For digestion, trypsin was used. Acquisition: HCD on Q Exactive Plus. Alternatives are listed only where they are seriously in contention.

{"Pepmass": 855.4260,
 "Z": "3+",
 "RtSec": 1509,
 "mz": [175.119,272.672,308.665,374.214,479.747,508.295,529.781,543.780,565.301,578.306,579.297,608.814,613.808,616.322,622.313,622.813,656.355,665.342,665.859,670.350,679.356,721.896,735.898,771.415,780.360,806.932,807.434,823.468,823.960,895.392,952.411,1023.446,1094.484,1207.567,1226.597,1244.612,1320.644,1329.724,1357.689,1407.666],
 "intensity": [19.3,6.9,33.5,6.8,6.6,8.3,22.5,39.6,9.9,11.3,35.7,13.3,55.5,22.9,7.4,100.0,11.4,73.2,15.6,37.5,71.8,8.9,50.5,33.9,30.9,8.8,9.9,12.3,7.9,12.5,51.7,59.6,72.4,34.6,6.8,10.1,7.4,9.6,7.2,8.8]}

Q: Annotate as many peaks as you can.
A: 175.119 -> y1, 308.665 -> b3(2+), 374.214 -> y3, 479.747 -> b6(2+), 543.780 -> b7(2+), 578.306 -> y5, 579.297 -> b8(2+), 613.808 -> b9-H2O(2+), 616.322 -> b3, 622.813 -> b9(2+), 665.342 -> y6, 670.350 -> b10-H2O(2+), 679.356 -> b10(2+), 735.898 -> b11(2+), 771.415 -> b12(2+), 780.360 -> y7, 806.932 -> b13(2+), 807.434 -> b13(2+)+i, 895.392 -> y8, 952.411 -> y9, 1023.446 -> y10, 1094.484 -> y11, 1207.567 -> y12, 1226.597 -> b9-H2O, 1244.612 -> b9, 1320.644 -> y13, 1357.689 -> b10

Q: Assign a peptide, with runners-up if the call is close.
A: [TMT6plex]-RDDWVGQASLLAAGDDSGFAQR
Conf.: confident

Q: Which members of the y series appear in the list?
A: y1, y3, y5, y6, y7, y8, y9, y10, y11, y12 and y13.

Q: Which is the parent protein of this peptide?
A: Uncharacterized protein (EKJ_23380, A0A222ETZ6), residues 156 to 177 (not unique: other genes encoding it, 1).

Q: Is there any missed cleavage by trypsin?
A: 1 missed: after R1.